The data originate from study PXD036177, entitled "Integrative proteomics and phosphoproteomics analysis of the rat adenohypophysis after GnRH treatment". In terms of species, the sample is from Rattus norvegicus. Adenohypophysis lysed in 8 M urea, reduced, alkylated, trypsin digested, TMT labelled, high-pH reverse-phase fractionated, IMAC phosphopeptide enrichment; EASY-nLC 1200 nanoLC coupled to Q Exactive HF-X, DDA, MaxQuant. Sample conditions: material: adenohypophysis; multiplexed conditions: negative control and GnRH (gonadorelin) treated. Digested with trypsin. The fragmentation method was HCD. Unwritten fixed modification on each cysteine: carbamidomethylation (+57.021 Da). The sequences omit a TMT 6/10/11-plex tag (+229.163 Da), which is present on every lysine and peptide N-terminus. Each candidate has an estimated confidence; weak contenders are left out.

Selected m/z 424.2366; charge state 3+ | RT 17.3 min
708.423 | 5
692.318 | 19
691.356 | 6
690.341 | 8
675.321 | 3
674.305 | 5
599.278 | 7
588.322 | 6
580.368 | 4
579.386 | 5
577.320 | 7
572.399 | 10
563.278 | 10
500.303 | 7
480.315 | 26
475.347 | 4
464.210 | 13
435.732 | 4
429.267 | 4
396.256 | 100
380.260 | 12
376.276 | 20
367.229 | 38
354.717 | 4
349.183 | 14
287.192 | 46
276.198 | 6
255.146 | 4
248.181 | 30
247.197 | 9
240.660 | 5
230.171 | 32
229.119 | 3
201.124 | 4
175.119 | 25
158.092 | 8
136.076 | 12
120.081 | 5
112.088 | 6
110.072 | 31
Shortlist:
1. HLVEVDSSR [99%]
Modifications: only the fixed ones
Molecular formula: C51[13C]4H92N15[15N]O18
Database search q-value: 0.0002
Protein: Lamin B2 (Lmnb2, D3ZLC1)
Taxon: Rattus norvegicus
Precursor neutral mass: 1269.688 Da
Order taken from the database: none
Interpreted peaks:
m/z 175.119: y1
m/z 349.183: y3
m/z 464.210: y4
m/z 563.278: y5
m/z 692.318: y6
m/z 367.229: b1
m/z 480.315: b2
m/z 240.660: b2(2+)
m/z 579.386: b3
m/z 708.423: b4
m/z 354.717: b4(2+)
m/z 158.092: y1-NH3
m/z 674.305: y6-H2O
m/z 110.072: Imm-H
m/z 112.088: Imm-R-NH3
m/z 230.171: tag ion